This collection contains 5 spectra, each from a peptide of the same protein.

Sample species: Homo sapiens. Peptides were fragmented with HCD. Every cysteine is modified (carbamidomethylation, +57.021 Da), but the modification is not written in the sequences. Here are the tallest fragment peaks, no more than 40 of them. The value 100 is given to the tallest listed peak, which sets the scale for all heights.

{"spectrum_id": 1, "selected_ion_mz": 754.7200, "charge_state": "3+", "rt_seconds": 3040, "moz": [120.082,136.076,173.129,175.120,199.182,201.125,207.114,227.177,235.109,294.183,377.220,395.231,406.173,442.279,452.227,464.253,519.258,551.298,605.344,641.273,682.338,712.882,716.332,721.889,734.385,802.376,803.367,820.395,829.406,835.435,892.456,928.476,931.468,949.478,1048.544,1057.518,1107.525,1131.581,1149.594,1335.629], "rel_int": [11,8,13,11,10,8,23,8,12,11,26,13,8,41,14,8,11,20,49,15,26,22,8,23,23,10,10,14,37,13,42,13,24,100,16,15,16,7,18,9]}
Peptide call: SFGNLDVSPPVTVGGTEYPLGR
Probability correct: 99%
Runners-up: none close
Peak assignments: 120.08 (imm. F), 136.08 (imm. Y), 173.13 (int. VT-CO), 175.12 (y1), 201.13 (int. VT), 207.11 (a2), 235.11 (b2), 294.18 (int. PPV), 395.23 (int. PPVT), 406.17 (b4), 442.28 (y4), 519.26 (b5), 605.34 (y5), 712.88 (y14-H2O 2+), 716.33 (b7-NH3), 721.89 (y14 2+), 734.39 (y6), 802.38 (b8-H2O), 803.37 (b8-NH3), 835.44 (y7), 892.46 (y8), 931.47 (y9-H2O), 949.48 (y9), 1048.54 (y10), 1131.58 (y11-H2O), 1149.59 (y11)

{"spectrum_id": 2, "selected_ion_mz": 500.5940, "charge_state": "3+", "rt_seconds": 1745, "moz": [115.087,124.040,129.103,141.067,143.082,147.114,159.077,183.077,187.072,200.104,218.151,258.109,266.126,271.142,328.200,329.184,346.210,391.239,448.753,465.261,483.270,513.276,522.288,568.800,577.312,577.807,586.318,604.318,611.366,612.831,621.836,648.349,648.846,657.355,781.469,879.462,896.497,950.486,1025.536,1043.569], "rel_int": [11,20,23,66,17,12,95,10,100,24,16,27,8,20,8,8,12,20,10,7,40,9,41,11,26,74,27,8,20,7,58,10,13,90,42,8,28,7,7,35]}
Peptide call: GEAAQFDGLKHQAK
Probability correct: 99%
Runners-up: none close
Peak assignments: 115.09 (int. AA-CO), 129.10 (y1-H2O), 143.08 (int. AA), 147.11 (y1), 159.08 (a2), 187.07 (b2), 200.10 (int. AQ), 218.15 (y2), 258.11 (b3), 266.13 (int. HQ), 271.14 (int. AAQ), 328.20 (y3-H2O), 329.18 (y3-NH3), 346.21 (y3), 391.24 (y7 2+), 448.75 (y8 2+), 465.26 (y4-H2O), 483.27 (y4), 522.29 (y9 2+), 577.31 (y10-H2O 2+), 577.81 (y10-NH3 2+), 586.32 (y10 2+), 611.37 (y5), 612.83 (y11-H2O 2+), 621.84 (y11 2+), 648.35 (y12-H2O 2+), 648.85 (y12-NH3 2+), 657.36 (y12 2+), 781.47 (y7), 896.50 (y8), 1043.57 (y9)

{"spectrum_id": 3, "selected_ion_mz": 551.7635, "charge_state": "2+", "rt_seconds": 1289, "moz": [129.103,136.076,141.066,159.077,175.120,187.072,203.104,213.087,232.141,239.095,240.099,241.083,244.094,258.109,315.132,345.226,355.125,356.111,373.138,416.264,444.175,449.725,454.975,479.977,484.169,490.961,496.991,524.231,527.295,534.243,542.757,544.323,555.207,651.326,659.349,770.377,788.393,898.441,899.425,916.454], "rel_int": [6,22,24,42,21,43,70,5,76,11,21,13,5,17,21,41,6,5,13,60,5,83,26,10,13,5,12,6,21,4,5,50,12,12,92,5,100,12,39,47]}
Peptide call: GEQEDQALGR
Probability correct: 99%
Runners-up: none close
Peak assignments: 159.08 (a2), 175.12 (y1), 187.07 (b2), 232.14 (y2), 240.10 (int. EQ-H2O), 244.09 (int. DQ), 258.11 (int. EQ), 315.13 (b3), 345.23 (y3), 355.13 (int. QED-H2O), 373.14 (int. QED), 416.26 (y4), 444.18 (b4), 449.73 (y8-H2O 2+), 527.30 (y5-NH3), 542.76 (parent-H2O 2+), 544.32 (y5), 659.35 (y6), 770.38 (y7-H2O), 788.39 (y7), 898.44 (y8-H2O), 899.43 (y8-NH3), 916.45 (y8)

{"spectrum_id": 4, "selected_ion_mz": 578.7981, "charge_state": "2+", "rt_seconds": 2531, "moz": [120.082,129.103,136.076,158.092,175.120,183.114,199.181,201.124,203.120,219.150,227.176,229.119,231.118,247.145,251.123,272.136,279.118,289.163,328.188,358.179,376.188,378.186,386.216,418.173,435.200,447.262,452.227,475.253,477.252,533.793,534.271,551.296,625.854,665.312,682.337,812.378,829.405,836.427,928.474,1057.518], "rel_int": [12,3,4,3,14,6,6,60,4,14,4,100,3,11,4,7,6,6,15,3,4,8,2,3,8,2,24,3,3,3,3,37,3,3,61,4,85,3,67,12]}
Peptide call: VEVFMVYNR
Probability correct: 99%
Runners-up: none close
Peak assignments: 120.08 (imm. F), 136.08 (imm. Y), 158.09 (y1-NH3), 175.12 (y1), 201.12 (a2), 219.15 (int. VF-CO), 229.12 (b2), 231.12 (int. MV), 247.15 (int. VF), 251.12 (int. FM-CO), 272.14 (y2-NH3), 279.12 (int. FM), 289.16 (y2), 328.19 (b3), 358.18 (int. EVF-H2O), 376.19 (int. EVF), 378.19 (int. VFM), 435.20 (y3-NH3), 447.26 (a4), 452.23 (y3), 475.25 (b4), 477.25 (int. VFMV), 534.27 (y4-NH3), 551.30 (y4), 665.31 (y5-NH3), 682.34 (y5), 812.38 (y6-NH3), 829.41 (y6), 928.47 (y7), 1057.52 (y8)

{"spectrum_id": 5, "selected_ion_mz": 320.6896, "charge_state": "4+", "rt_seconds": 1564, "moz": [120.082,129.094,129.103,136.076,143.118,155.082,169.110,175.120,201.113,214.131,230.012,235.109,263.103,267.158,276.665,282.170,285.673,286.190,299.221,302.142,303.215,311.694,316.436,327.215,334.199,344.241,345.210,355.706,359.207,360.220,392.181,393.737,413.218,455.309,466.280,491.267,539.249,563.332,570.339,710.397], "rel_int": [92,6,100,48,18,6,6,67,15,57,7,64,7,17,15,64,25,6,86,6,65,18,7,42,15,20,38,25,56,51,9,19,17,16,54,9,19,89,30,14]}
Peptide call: RGLKDFPYKR
Probability correct: 99%
Runners-up: none close
Peak assignments: 120.08 (imm. F), 136.08 (imm. Y), 175.12 (y1), 214.13 (b2), 235.11 (int. DF-CO), 263.10 (int. DF), 276.67 (b5-H2O 2+), 282.17 (y4 2+), 285.67 (b5 2+), 286.19 (y2-NH3), 299.22 (a3), 303.22 (y2), 316.44 (parent-NH3 4+), 327.22 (b3), 355.71 (y5 2+), 359.21 (b6 2+), 413.22 (y6 2+), 455.31 (b4), 466.28 (y3), 563.33 (y4), 570.34 (b5), 710.40 (y5)

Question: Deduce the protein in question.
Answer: Protein-arginine deiminase type-1 (PADI1, Q9ULC6).

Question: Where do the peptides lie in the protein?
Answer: VEVFMVYNR (48-56), GEQEDQALGR (98-107), RGLKDFPYKR (376-385), SFGNLDVSPPVTVGGTEYPLGR (408-429), GEAAQFDGLKHQAK (511-524).

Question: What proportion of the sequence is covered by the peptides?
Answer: Of 663 residues, they cover 65 (10%).